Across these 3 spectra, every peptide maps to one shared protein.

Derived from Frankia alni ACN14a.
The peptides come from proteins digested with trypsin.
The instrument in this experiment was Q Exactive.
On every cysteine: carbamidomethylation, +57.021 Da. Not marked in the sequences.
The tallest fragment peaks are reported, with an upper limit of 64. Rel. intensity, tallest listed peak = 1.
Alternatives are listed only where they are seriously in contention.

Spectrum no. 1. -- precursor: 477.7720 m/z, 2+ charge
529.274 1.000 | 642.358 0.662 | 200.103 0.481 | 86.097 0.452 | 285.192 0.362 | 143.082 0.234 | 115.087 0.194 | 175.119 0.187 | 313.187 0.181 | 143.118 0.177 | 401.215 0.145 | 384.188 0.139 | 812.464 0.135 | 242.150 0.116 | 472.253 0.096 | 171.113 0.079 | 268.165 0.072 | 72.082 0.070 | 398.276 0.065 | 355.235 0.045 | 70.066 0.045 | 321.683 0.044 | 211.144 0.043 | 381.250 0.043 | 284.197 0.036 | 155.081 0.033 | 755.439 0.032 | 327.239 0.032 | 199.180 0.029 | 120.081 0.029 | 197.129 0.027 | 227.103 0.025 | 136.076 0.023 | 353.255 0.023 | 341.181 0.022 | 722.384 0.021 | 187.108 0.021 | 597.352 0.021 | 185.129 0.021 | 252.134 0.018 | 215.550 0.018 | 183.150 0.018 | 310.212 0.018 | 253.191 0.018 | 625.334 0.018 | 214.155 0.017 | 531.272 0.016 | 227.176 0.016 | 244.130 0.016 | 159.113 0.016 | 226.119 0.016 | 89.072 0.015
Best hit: AAGLLGAPER
Certainty: 99%
Fragment annotation: 175.119 (y1), 401.215 (y3), 472.253 (y4), 529.274 (y5), 642.358 (y6), 321.683 (y6^2+), 755.439 (y7), 812.464 (y8), 143.082 (b2), 200.103 (b3), 313.187 (b4), 384.188 (y3-NH3), 625.334 (y6-NH3), 115.087 (a2), 285.192 (a4), 143.118 (internal GL-CO), 171.113 (internal GL), 199.180 (internal LL-CO), 226.119 (internal GAP), 227.103 (internal PE), 227.176 (internal LL), 242.150 (internal AGL), 284.197 (internal GLL), 355.235 (internal AGLL), 70.066 (P immonium), 86.097 (L/I immonium)

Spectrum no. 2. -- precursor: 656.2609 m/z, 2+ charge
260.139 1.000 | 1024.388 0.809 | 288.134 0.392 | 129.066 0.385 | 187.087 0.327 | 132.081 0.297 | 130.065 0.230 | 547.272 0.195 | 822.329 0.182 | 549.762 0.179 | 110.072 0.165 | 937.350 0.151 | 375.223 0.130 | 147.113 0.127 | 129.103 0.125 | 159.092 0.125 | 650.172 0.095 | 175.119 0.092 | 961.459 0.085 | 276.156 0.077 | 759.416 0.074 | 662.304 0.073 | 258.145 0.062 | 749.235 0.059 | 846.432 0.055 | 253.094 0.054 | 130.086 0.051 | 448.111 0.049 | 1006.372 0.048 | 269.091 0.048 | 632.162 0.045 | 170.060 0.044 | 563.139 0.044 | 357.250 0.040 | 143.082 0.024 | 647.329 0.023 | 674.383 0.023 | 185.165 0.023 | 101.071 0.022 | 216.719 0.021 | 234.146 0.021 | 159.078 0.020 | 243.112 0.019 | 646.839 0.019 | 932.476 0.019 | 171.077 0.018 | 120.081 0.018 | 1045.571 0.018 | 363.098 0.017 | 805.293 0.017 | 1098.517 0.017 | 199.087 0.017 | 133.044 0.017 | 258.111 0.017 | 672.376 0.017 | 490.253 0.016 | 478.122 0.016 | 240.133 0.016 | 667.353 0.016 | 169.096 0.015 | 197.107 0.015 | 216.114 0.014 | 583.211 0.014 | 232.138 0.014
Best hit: TWSDCDGDVEK
Certainty: 99%
Fragment annotation: 147.113 (y1), 276.156 (y2), 375.223 (y3), 490.253 (y4), 547.272 (y5), 662.304 (y6), 822.329 (y7), 937.350 (y8), 1024.388 (y9), 288.134 (b2), 129.103 (y1-H2O), 130.086 (y1-NH3), 258.145 (y2-H2O), 1006.372 (y9-H2O), 260.139 (a2), 363.098 (internal SDC), 448.111 (internal DCDG), 478.122 (internal SDCD), 133.044 (C(cam) immonium), 159.092 (W immonium)

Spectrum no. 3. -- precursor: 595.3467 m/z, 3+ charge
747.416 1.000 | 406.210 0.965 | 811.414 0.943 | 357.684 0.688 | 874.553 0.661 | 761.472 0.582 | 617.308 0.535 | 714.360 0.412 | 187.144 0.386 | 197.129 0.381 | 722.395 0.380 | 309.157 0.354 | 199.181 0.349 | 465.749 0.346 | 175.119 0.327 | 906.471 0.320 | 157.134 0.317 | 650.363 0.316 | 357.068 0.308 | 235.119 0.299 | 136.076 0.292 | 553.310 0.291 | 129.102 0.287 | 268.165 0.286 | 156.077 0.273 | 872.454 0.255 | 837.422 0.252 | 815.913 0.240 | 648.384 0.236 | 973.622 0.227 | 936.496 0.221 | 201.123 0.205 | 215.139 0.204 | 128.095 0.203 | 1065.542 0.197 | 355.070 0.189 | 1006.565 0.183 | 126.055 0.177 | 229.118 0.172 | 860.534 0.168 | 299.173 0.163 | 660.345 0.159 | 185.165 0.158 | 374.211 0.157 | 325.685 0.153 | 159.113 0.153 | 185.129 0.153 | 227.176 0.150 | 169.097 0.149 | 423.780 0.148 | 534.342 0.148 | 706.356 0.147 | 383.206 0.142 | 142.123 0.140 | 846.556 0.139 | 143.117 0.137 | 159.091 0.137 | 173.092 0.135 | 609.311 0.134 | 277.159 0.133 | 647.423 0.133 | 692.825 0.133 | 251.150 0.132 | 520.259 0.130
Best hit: LIGIHLNLVPPPPM[+15.9949]TR
Certainty: 99%
Fragment annotation: 175.119 (y1), 520.259 (y4), 617.308 (y5), 309.157 (y5^2+), 714.360 (y6), 357.684 (y6^2+), 811.414 (y7), 406.210 (y7^2+), 227.176 (b2), 534.342 (b5), 647.423 (b6), 761.472 (b7), 874.553 (b8), 973.622 (b9), 553.310 (y5-CH4SO), 277.159 (y5-CH4SO^2+), 650.363 (y6-CH4SO), 325.685 (y6-CH4SO^2+), 747.416 (y7-CH4SO), 374.211 (y7-CH4SO^2+), 199.181 (a2), 846.556 (a8)

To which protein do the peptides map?
Epoxide hydrolase (FRAAL3740, Q0RJC9).

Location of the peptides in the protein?
LIGIHLNLVPPPPMTR (199-214), TWSDCDGDVEK (273-283), AAGLLGAPER (315-324).

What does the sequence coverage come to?
The covered part amounts to 37 of 387 residues (10%).